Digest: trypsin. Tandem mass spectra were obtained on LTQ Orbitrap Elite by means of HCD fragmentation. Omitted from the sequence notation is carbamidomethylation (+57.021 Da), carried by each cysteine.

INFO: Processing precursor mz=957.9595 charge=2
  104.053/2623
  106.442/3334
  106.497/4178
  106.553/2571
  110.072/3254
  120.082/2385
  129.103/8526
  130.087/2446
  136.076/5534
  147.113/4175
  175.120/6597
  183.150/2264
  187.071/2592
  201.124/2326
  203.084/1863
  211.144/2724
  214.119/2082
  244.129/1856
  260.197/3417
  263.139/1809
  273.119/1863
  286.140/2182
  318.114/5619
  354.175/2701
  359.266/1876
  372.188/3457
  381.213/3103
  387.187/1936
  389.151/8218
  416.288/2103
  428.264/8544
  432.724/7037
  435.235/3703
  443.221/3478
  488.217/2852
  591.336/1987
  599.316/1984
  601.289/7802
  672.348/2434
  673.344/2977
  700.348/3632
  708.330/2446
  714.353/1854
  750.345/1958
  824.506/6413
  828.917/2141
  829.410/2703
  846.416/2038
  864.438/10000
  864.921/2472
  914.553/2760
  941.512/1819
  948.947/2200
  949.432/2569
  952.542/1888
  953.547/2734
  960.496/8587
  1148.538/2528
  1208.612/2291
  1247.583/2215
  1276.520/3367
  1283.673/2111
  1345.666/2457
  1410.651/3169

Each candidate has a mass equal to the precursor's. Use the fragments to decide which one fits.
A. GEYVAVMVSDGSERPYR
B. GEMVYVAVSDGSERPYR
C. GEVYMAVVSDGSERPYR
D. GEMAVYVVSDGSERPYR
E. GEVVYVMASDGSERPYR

Option D, GEMAVYVVSDGSERPYR.

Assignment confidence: 0.99
Fragment annotation: imm. M (104.05), imm. Y (136.08), y1 (175.12), b2 (187.07), b3 (318.11), b4 (389.15), y3 (435.24), b5 (488.22), y4 (591.34), y12++ (714.35), b7 (750.35), y7-H2O (846.42), y7 (864.44), y15++ (864.92), parent-H2O++ (948.95), parent-NH3++ (949.43), y10-NH3 (1148.54), y11-NH3 (1247.58), y12-NH3 (1410.65)